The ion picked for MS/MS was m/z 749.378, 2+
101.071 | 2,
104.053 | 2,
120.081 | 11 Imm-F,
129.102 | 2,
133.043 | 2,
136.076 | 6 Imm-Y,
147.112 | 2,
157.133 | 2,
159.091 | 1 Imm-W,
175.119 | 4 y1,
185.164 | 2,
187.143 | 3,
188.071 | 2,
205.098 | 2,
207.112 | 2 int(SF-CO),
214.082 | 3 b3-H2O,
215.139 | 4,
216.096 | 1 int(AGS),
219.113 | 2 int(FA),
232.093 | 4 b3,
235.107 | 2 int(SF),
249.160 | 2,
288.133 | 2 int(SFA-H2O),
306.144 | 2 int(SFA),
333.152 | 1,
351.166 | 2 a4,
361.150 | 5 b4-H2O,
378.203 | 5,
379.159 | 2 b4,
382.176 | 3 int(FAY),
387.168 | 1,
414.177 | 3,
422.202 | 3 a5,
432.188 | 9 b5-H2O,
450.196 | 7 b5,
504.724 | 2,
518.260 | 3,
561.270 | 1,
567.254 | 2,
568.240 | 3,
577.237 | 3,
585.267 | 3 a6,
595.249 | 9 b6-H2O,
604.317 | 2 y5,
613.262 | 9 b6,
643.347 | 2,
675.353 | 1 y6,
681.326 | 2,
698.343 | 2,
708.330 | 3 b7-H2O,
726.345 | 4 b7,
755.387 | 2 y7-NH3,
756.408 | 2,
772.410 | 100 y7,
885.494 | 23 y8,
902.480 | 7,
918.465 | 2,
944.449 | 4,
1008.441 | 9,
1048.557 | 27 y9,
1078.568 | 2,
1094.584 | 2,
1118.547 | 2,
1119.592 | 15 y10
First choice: SGSFAYIPAGSVWR (prob. 0.50); SGSFAYLPAGSVWR (prob. 0.50)
Precursor neutral mass: 1496.741 Da

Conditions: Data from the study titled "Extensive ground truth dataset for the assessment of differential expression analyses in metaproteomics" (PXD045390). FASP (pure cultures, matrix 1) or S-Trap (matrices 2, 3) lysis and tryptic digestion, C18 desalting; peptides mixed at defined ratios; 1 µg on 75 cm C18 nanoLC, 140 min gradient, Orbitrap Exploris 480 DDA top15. Proteins were cut into peptides with trypsin. Instrument and fragmentation method: Orbitrap Exploris 480, HCD.